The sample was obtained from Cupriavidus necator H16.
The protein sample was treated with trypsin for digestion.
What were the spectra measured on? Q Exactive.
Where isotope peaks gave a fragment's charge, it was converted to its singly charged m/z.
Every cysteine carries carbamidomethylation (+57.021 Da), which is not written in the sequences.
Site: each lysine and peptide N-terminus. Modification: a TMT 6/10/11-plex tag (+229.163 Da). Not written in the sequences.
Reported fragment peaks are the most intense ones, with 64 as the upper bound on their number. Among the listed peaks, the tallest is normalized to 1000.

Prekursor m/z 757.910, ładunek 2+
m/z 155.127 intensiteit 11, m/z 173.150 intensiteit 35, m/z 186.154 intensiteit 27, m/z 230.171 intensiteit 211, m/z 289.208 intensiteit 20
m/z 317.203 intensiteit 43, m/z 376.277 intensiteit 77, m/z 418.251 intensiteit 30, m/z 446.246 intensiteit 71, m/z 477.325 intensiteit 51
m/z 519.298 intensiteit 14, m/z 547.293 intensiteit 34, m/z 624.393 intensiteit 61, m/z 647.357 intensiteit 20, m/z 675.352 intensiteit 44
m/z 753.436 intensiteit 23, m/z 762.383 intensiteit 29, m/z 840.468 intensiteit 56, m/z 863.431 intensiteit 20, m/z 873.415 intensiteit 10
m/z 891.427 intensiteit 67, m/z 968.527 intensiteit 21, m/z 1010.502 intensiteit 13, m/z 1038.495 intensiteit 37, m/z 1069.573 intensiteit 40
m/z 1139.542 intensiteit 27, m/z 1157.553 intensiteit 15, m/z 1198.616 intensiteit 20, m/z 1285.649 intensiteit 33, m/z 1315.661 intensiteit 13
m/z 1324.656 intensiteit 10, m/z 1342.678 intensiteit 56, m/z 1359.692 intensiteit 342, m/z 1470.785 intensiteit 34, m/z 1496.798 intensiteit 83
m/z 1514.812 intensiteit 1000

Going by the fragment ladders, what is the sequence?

Precursor at m/z 757.910 and 2+, hence neutral mass 1513.805 Da.

y ladder (C-terminus first), start = water + proton (19.018):
y1 376.277: +357.259 = K(+229.16)
y2 477.325: +101.048 = T
y3 624.393: +147.068 = F
y4 753.436: +129.043 = E
y5 840.468: +87.032 = S
y6 968.527: +128.059 = Q
y7 1069.573: +101.046 = T
y8 1198.616: +129.043 = E
Intact peptide (MH+) less the final y ion: 316.20 = S with the terminal +229.16

b ladder as read from the N-terminus, with a proton (1.007) as the base:
b1 317.203: +316.196 = S with the terminal +229.16
b2 446.246: +129.043 = E
b3 547.293: +101.047 = T
b4 675.352: +128.059 = Q
b5 762.383: +87.031 = S
b6 891.427: +129.044 = E
b7 1038.495: +147.068 = F
b8 1139.542: +101.047 = T
Subtract the last b ion from the whole peptide (MH+, less water): 357.26 = K(+229.16)

Result: SETQSEFTK, 1513.803 Da (calculated).

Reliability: 99%
Annotation:
| m/z | ion |
|---|---|
| 376.277 | y1 +K |
| 477.325 | y2 +T |
| 624.393 | y3 +F |
| 753.436 | y4 +E |
| 840.468 | y5 +S |
| 968.527 | y6 +Q |
| 1069.573 | y7 +T |
| 1198.616 | y8 +E |
| 317.203 | b1 +S |
| 446.246 | b2 +E |
| 547.293 | b3 +T |
| 675.352 | b4 +Q |
| 762.383 | b5 +S |
| 891.427 | b6 +E |
| 1038.495 | b7 +F |
| 1139.542 | b8 +T |
| 873.415 | b6-18 |
| 289.208 | a1 |
| 418.251 | a2 |
| 519.298 | a3 |
| 647.357 | a4 |
| 863.431 | a6 |
| 1010.502 | a7 |
| 1514.812 | prec |
| 230.171 | cleaved tag |